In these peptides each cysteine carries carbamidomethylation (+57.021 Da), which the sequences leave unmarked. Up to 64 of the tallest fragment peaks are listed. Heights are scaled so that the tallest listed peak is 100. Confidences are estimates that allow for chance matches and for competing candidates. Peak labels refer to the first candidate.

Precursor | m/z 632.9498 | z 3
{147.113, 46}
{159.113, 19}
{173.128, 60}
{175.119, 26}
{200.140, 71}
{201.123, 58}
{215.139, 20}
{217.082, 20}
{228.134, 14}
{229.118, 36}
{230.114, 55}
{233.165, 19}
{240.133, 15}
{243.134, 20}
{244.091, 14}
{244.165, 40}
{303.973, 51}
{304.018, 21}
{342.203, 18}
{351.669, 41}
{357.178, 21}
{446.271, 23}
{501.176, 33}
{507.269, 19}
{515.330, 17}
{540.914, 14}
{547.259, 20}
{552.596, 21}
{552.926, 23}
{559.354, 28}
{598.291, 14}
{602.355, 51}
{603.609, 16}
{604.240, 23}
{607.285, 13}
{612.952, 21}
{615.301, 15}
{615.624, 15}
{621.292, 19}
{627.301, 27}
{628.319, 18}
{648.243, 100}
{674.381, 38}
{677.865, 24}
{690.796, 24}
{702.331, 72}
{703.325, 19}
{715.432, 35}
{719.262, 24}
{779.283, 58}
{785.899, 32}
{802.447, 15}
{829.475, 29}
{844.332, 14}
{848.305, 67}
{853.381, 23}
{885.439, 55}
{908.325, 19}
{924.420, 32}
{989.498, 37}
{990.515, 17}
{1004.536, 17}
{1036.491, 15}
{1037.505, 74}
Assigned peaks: {"y1": 147.113, "internal LNE": 357.178, "b4": 501.176, "y5": 602.355, "b5": 648.243, "y6": 715.432, "b6": 779.283, "y7": 829.475, "b7-CH4SO": 844.332, "b7": 908.325, "y8": 989.498}
Top hit: HM[+15.9949]SEFMECNLNELVK
ID confidence: 99%
Modifications: oxidation on M2
Mass error: +3.1 ppm
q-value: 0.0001
Organism: Bos taurus
Precursor neutral mass: 1895.828 Da
Another precursor seems to contribute: DIIACGFDINK/2 at m/z 633.31, with b2 229.118, b3 342.203, y7 853.381, y8 924.420, y9 1037.505

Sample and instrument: Sample origin: Bos taurus. The proteins underwent trypsin digestion. Instrument: Q Exactive HF, HCD.